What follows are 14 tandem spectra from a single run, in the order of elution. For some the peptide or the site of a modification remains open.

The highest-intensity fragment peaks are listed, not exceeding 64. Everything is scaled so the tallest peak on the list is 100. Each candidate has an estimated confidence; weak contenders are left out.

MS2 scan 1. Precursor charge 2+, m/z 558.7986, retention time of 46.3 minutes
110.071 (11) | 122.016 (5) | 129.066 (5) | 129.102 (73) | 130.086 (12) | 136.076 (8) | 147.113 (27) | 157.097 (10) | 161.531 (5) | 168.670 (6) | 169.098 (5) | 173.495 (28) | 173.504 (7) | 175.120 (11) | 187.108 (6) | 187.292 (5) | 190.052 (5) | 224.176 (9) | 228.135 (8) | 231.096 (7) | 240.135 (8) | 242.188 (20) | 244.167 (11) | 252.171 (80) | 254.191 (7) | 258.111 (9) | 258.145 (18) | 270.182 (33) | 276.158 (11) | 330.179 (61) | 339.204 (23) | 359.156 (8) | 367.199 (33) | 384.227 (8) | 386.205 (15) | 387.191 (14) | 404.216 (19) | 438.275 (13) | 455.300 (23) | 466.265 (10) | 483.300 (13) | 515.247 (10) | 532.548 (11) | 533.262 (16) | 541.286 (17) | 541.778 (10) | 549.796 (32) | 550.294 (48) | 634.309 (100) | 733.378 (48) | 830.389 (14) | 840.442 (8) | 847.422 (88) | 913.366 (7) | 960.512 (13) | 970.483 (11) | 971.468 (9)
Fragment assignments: 147.113 = y1, 276.158 = y2, 404.216 = y3, 533.262 = y4, 634.309 = y5, 733.378 = y6, 847.422 = y7, 960.512 = y8, 157.097 = b1, 270.182 = b2, 384.227 = b3, 483.300 = b4, 970.483 = b8, 130.086 = y1-NH3, 258.145 = y2-H2O, 386.205 = y3-H2O, 387.191 = y3-NH3, 515.247 = y4-H2O, 830.389 = y7-NH3, 252.171 = b2-H2O, 367.199 = b3-NH3, 466.265 = b4-NH3, 129.102 = a1, 242.188 = a2, 455.300 = a4, 549.796 = parent-H2O++, 550.294 = parent-NH3++, 228.135 = LN internal, 258.111 = EQ internal, 359.156 = TEQ internal
Candidate peptides: {"(fo)-KLNVTEQEK": "good"}
Modified residues: formylation on the N-terminus | Elemental formula: C47H81N13O18 | Theoretical neutral mass: 1115.5823 Da

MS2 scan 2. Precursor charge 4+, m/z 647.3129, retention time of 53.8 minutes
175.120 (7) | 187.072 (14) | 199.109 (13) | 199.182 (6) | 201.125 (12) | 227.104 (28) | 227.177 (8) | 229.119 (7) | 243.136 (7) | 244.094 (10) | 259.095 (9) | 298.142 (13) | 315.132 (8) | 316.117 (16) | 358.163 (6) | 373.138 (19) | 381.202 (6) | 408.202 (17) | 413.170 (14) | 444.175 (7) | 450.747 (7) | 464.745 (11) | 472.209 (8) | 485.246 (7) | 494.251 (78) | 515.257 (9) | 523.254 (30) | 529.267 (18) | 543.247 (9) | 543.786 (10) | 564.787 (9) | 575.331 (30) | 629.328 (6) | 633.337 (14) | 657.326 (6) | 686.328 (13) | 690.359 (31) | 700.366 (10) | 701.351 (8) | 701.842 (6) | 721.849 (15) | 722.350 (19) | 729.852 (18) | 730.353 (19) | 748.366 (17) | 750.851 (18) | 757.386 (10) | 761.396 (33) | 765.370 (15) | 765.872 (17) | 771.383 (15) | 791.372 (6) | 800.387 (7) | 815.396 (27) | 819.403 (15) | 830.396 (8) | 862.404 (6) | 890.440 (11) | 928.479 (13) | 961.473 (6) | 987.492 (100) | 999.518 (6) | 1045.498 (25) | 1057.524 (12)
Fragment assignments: -
Candidate peptides: unknown

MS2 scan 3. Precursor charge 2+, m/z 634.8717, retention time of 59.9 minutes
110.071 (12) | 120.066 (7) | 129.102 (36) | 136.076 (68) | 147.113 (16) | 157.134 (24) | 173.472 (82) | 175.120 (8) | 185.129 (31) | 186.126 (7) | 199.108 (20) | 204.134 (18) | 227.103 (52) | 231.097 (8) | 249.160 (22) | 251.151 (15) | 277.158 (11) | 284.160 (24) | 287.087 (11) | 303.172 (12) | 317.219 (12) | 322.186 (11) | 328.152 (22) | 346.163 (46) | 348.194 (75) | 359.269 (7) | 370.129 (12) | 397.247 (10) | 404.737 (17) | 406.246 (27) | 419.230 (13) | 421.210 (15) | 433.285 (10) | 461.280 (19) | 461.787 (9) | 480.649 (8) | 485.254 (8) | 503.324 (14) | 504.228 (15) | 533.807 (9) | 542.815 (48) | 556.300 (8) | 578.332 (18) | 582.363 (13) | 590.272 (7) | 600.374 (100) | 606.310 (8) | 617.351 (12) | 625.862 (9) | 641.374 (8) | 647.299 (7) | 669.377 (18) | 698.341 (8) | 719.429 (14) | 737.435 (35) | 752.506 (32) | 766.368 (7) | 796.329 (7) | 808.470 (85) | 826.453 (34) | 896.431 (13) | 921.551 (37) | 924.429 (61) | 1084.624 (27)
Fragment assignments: 147.113 = y1, 204.134 = y2, 317.219 = y3, 503.324 = y4, 600.374 = y5, 737.435 = y6, 808.470 = y7, 404.737 = y7++, 921.551 = y8, 1084.624 = y9, 542.815 = y9++, 578.332 = y10++, 185.129 = b2, 348.194 = b3, 461.280 = b4, 669.377 = b6, 129.102 = y1-H2O, 186.126 = y2-H2O, 157.134 = a2, 433.285 = a4, 625.862 = parent-H2O++, 249.160 = YI-CO internal, 277.158 = YI internal, 284.160 = PK(cm) internal, 397.247 = PK(cm)L internal, 419.230 = AYIA internal, 485.254 = YIAH internal, 110.071 = H immonium, 136.076 = Y immonium
Candidate peptides: {"LAYIAHPK(cm)LGK": "fair"}

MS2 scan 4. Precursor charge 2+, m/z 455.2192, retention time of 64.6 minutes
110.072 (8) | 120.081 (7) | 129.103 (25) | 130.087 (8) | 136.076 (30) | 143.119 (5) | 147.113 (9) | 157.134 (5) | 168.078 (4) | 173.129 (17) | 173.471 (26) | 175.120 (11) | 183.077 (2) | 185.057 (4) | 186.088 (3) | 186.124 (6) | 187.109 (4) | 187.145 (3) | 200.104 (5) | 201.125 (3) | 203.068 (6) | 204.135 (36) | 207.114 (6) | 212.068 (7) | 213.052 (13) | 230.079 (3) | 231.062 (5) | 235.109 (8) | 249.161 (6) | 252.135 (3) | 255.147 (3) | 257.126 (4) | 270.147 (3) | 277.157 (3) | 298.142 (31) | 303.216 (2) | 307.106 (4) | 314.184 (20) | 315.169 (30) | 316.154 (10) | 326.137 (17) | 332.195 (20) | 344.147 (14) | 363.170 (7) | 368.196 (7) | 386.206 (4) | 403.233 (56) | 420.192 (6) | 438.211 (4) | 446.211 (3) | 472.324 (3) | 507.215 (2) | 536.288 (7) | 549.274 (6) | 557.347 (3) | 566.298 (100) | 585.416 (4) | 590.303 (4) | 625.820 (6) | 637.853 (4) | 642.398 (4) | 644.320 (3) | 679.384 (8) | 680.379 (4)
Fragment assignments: 147.113 = y1, 204.135 = y2, 332.195 = y3, 403.233 = y4, 566.298 = y5, 679.384 = y6, 231.062 = b2, 344.147 = b3, 507.215 = b4, 129.103 = y1-H2O, 130.087 = y1-NH3, 186.124 = y2-H2O, 187.109 = y2-NH3, 314.184 = y3-H2O, 315.169 = y3-NH3, 386.206 = y4-NH3, 549.274 = y5-NH3, 213.052 = b2-H2O, 326.137 = b3-H2O, 203.068 = a2, 316.154 = a3, 173.129 = SL-CO internal, 186.088 = QG internal, 200.104 = AQ internal, 201.125 = SL internal, 207.114 = YA-CO internal, 235.109 = YA internal, 249.161 = LY-CO internal, 257.126 = AQG internal, 277.157 = LY internal, 363.170 = YAQ internal, 420.192 = YAQG internal, 136.076 = Y immonium
Candidate peptides: {"(fo)-DSLYAQGK": "good"}
Modified residues: formylation on the N-terminus | Elemental formula: C39H60N10O15 | Theoretical neutral mass: 908.4240 Da

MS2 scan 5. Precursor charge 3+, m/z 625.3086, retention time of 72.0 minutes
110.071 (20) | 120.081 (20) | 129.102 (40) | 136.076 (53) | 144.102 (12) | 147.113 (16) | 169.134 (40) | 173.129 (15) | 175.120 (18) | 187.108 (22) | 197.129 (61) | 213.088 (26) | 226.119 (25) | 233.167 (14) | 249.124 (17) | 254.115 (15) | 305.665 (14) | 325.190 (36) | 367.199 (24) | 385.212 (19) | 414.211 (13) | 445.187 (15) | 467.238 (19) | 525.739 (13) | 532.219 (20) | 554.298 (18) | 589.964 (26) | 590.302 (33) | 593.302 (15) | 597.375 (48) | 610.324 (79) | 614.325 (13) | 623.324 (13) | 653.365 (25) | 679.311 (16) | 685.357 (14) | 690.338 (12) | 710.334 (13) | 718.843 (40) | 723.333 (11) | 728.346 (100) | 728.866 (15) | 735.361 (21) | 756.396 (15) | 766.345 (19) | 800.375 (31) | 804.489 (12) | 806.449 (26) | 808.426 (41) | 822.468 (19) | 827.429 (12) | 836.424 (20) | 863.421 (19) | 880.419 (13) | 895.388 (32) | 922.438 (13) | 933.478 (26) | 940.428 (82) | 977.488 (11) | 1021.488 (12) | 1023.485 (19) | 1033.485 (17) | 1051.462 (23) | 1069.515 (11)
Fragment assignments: 147.113 = y1, 445.187 = y3, 532.219 = y4, 728.346 = y6, 940.428 = y8, 385.212 = b3, 610.324 = b5, 305.665 = b5++, 806.449 = b7, 129.102 = y1-H2O, 710.334 = y6-H2O, 1051.462 = y9-NH3, 525.739 = y9-H2O++, 254.115 = b2-H2O, 367.199 = b3-H2O, 593.302 = b5-NH3, 325.190 = QPV internal, 110.071 = H immonium
Candidate peptides: {"(fo)-DKLPQPVQPDPVSHC(cm)K": "fair"}

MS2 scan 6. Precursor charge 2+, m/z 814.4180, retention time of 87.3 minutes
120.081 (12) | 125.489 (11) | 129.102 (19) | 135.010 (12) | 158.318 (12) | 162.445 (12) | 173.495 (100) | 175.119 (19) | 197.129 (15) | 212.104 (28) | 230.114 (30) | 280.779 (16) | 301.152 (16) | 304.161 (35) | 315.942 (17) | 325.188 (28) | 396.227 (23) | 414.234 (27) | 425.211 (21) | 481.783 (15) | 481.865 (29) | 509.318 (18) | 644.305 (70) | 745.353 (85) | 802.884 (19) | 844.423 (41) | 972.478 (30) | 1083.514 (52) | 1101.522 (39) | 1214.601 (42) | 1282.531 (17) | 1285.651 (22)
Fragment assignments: 175.119 = y1, 304.161 = y2, 644.305 = y5, 745.353 = y6, 844.423 = y7, 972.478 = y8, 1101.522 = y9, 1214.601 = y10, 1285.651 = y11, 230.114 = b3, 414.234 = b5, 1083.514 = y9-H2O, 212.104 = b3-H2O, 325.188 = b4-H2O, 396.227 = b5-H2O, 509.318 = b6-H2O
Candidate peptides: {"GATLALT(fo)QVTPQDER": "good"}
Modified residues: formylation on T7 | Elemental formula: C68H114N20O26 | Theoretical neutral mass: 1626.8213 Da

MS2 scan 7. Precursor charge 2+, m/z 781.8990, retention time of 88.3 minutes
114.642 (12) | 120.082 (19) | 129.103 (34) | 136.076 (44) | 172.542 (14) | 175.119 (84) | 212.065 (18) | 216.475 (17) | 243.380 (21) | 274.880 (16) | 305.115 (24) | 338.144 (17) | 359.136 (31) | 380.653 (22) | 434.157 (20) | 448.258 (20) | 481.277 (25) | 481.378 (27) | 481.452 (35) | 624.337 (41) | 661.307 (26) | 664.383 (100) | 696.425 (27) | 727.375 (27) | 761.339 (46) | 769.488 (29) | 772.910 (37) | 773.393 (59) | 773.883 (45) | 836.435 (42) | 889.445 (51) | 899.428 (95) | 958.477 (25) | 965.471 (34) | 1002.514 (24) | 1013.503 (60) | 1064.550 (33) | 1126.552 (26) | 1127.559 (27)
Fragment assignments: 175.119 = y1, 664.383 = y5, 836.435 = y7, 965.471 = y8, 1064.550 = y9, 727.375 = b6, 899.428 = b8, 1126.552 = b10, 212.065 = b2-H2O, 773.393 = parent-NH3++, 136.076 = Y immonium, 1127.559 = b10 13C
Candidate peptides: {"(fo)-NSLRVEGDNIYVR": "fair", "NS(fo)LRVEGDNIYVR": "speculative"}
The peaks do not settle the modification site.

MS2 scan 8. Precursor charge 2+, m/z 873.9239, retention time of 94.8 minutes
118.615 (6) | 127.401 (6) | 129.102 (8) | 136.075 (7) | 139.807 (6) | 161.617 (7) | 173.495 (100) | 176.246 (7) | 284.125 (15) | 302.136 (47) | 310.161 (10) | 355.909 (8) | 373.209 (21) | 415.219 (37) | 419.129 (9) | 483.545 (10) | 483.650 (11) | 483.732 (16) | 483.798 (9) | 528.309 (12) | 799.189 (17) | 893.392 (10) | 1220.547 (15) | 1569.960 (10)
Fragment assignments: 373.209 = y3, 302.136 = b3, 415.219 = b4, 528.309 = b5, 129.102 = y1-H2O, 284.125 = b3-H2O
Candidate peptides: {"(fo)-SSVLIAQQTDTSDPEK": "tentative"}

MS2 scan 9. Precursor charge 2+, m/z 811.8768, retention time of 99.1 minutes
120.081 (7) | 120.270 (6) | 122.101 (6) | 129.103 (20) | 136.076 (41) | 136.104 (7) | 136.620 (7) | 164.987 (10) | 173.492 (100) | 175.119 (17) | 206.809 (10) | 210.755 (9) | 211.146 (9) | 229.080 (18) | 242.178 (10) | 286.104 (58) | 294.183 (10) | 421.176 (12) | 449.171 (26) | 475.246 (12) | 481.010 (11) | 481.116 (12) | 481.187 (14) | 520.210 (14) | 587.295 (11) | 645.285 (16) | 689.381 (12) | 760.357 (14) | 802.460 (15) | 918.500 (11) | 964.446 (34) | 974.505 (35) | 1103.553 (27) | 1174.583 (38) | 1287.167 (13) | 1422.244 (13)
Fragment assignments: 175.119 = y1, 475.246 = y3, 689.381 = y5, 802.460 = y6, 974.505 = y8, 1103.553 = y9, 1174.583 = y10, 229.080 = b2, 286.104 = b3, 449.171 = b4, 520.210 = b5, 421.176 = a4, 136.076 = Y immonium
Candidate peptides: {"(fo)-AEGYAEGDLTLYHR": "good"}
Modified residues: formylation on the N-terminus | Elemental formula: C71H103N19O25 | Theoretical neutral mass: 1621.7373 Da

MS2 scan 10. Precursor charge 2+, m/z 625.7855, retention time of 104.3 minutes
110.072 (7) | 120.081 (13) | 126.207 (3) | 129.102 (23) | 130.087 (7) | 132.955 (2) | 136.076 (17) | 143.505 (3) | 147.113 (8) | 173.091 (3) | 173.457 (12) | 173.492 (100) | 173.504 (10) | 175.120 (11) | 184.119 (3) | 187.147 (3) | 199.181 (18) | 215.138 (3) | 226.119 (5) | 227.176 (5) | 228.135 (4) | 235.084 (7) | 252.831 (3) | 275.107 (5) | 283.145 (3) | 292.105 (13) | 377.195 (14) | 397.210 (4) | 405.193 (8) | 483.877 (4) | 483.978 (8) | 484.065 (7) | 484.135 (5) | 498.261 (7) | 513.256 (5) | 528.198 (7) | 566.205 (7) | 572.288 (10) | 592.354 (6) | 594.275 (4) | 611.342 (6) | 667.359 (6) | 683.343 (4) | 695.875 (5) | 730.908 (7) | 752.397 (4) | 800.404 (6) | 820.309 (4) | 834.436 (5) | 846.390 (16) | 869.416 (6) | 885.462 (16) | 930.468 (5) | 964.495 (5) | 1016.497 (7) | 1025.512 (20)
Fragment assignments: 175.120 = y1, 572.288 = y4, 846.390 = y6, 1016.497 = y8, 235.084 = b2, 292.105 = b3, 405.193 = b4, 566.205 = b5, 667.359 = y5-H2O, 377.195 = a4, 110.072 = H immonium, 120.081 = F immonium, 136.076 = Y immonium
Candidate peptides: {"HN(-nh3)GIC(cm)IYFSR": "fair"}

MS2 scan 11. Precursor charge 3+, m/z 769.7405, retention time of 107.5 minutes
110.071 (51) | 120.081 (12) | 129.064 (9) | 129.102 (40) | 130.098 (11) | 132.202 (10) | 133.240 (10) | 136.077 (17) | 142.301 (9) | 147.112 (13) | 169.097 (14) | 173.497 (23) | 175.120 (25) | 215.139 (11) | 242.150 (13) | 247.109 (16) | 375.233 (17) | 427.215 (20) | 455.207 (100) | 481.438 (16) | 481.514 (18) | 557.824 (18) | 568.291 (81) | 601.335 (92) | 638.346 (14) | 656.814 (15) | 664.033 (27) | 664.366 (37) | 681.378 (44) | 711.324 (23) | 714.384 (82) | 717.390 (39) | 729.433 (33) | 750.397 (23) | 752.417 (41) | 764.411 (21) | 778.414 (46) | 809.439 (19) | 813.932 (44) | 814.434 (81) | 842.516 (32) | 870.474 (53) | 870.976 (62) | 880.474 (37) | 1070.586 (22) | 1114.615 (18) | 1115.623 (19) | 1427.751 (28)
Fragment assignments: 175.120 = y1, 601.335 = y5, 729.433 = y6, 842.516 = y7, 557.824 = y11++, 1427.751 = y14, 714.384 = y14++, 778.414 = y16++, 813.932 = y17++, 870.474 = y18++, 664.033 = y20+++, 247.109 = b2, 455.207 = b4, 568.291 = b5, 681.378 = b6, 752.417 = b7, 809.439 = b8, 880.474 = b9, 427.215 = a4, 169.097 = AP internal, 242.150 = IAG internal, 110.071 = H immonium, 120.081 = F immonium, 664.366 = y20+++ 13C, 814.434 = y17++ 13C, 870.976 = y18++ 13C
Candidate peptides: {"(fo)-FAAHLIAGAPSEGSGALKPELSR": "good"}
Modified residues: formylation on the N-terminus | Elemental formula: C102H163N29O32 | Theoretical neutral mass: 2306.2019 Da

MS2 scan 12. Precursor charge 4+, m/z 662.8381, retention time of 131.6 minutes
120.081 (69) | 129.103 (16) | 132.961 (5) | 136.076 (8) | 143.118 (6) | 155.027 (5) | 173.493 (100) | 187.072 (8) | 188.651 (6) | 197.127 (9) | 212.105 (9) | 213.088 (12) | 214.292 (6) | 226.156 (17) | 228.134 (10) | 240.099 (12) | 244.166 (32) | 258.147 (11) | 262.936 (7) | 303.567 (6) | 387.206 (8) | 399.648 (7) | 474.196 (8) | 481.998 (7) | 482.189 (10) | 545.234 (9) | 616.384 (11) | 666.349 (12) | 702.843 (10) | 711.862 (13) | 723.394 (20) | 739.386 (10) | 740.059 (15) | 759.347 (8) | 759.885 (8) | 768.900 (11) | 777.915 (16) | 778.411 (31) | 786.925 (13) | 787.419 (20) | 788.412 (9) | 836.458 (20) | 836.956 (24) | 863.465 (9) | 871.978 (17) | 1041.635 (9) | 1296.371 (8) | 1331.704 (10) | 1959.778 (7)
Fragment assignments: 244.166 = y2, 616.384 = y5, 1331.704 = y11, 666.349 = y11++, 786.925 = y13++, 836.458 = y14++, 871.978 = y15++, 739.386 = y19+++, 788.412 = y20+++, 187.072 = b2, 759.347 = b7, 129.103 = y1-H2O, 226.156 = y2-H2O, 777.915 = y13-H2O++, 778.411 = y13-NH3++, 863.465 = y15-NH3++, 258.147 = a3, 120.081 = F immonium, 836.956 = y14++ 13C
Candidate peptides: {"EGVFPDNFAVQIN(deam)ELDKDFPKPK": "good"}
Modified residues: deamidation on N13 | Elemental formula: C122H182N28O38 | Theoretical neutral mass: 2647.3170 Da

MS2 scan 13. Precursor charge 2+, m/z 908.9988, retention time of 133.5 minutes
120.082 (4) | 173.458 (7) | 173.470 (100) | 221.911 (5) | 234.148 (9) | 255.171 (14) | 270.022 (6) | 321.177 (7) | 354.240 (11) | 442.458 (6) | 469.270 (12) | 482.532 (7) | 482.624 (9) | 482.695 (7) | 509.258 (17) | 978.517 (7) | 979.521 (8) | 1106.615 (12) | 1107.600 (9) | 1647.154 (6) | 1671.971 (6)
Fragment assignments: 234.148 = y2, 321.177 = y3, 509.258 = y5, 978.517 = y9, 1106.615 = y10, 255.171 = b2, 354.240 = b3, 469.270 = b4, 979.521 = y9 13C
Candidate peptides: {"(fo)-IIVDELKQEVISTSSK": "good"}
Modified residues: formylation on the N-terminus | Elemental formula: C79H137N19O29 | Theoretical neutral mass: 1815.9830 Da

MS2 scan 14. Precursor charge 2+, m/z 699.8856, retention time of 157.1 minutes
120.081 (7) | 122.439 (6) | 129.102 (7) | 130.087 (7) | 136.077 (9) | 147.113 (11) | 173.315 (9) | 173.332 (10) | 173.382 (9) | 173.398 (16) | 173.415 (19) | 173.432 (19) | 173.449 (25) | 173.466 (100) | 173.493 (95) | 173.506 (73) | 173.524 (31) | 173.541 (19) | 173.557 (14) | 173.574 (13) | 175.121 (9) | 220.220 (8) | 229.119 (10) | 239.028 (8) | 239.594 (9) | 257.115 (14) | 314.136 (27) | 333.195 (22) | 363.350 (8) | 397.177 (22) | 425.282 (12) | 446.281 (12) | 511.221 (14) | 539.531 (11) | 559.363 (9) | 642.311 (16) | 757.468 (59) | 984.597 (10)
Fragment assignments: 147.113 = y1, 333.195 = y2, 446.281 = y3, 559.363 = y4, 757.468 = y6, 984.597 = y8, 257.115 = b2, 314.136 = b3, 642.311 = b6, 129.102 = y1-H2O, 130.087 = y1-NH3, 397.177 = b4-H2O, 511.221 = b5-H2O, 229.119 = a2, 425.282 = LPTL internal
Candidate peptides: {"(fo)-DIGTNLPTLLWK": "good"}
Modified residues: formylation on the N-terminus | Elemental formula: C65H103N15O19 | Theoretical neutral mass: 1397.7555 Da

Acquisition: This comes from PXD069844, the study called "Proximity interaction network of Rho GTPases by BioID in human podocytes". The sample was taken from Homo sapiens. Experimental condition: material: immortalized podocytes, streptavidin pulldown; treatment: BioID bait Cdc42; genotype: wild type. Proteolytic enzyme: trypsin. The data come from Orbitrap Fusion.